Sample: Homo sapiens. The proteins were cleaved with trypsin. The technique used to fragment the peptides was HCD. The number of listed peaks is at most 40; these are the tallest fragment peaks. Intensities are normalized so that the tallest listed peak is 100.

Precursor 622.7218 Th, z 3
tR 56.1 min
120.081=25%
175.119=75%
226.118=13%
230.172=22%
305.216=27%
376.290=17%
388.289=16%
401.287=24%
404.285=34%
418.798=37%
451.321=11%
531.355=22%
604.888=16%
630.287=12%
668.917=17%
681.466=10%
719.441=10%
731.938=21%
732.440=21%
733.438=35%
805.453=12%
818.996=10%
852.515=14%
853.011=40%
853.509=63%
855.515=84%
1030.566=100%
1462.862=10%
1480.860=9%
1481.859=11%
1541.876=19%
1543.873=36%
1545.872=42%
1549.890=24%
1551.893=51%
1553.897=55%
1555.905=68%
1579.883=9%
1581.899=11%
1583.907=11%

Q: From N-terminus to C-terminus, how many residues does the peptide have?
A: Residues: 10.

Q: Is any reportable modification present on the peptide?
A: Yes, record a TMTpro tag on the N-terminus and a TMTpro tag on K2.

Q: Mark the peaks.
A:
1030.566: y8
175.119: y1
418.798: b2^2+
733.438: b7^2+
404.285: b1
305.216: whole tag
120.081: imm F
401.287: y3
531.355: b4^2+
732.440: y9^2+ M+1
731.938: y9^2+
668.917: b6^2+
376.290: a1
604.888: b5^2+
805.453: y6
630.287: internal-PQFQE
1462.862: y9

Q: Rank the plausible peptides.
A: [TMTpro]-VK[TMTpro]PQFQEILR
Reliability: firm
Lower-ranked matches: none

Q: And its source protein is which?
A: RAB11-binding protein RELCH (RELCH, Q9P260), residues 878 to 887.

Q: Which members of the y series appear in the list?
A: y1, y3, y6, y8 and y9.

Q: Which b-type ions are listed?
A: b1, b2, b4, b5, b6 and b7.